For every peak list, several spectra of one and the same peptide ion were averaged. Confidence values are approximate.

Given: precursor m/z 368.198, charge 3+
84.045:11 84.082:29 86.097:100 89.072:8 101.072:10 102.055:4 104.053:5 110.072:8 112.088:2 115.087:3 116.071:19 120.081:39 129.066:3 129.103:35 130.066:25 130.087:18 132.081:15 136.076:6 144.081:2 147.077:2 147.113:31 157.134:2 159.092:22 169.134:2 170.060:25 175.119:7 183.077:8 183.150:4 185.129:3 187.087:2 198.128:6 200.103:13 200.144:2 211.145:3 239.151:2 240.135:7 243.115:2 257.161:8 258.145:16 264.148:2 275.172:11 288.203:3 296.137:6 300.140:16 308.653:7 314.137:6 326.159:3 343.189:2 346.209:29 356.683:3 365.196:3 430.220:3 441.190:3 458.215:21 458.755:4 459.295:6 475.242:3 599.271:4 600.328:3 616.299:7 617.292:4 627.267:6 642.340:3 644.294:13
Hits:
1) WRDWLAQK | very strong
PTMs: none; Calculated monoisotopic mass: 1101.5720 Da; Matched intensity: 61%; Backbone bonds with an ion: 7 of 7; Source protein: Ribosomal RNA large subunit methyltransferase I (rlmI, P75876); Protein's organism: Escherichia coli; Order not fixed by the main ion series: none
Peak assignments: 147.113 y1 +K, 275.172 y2 +Q, 346.209 y3 +A, 459.295 y4 +L, 458.755 y7 2+ +RDW, 343.189 b2 +WR, 458.215 b3 +D, 644.294 b4 +W, 129.103 y1-H2O, 130.087 y1-NH3, 257.161 y2-H2O, 258.145 y2-NH3, 326.159 b2-NH3, 441.190 b3-NH3, 627.267 b4-NH3, 314.137 b4-NH3 2+, 430.220 a3, 616.299 a4, 157.134 LA-CO internal, 185.129 LA internal, 200.103 AQ internal, 84.045 Q-NH3 immonium, 84.082 K-NH3 immonium, 86.097 L/I immonium, 101.072 Q immonium, 112.088 R-NH3 immonium, 159.092 W immonium, 617.292 a4 iso1

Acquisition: Derived from Escherichia coli. MS/MS fragmentation: HCD.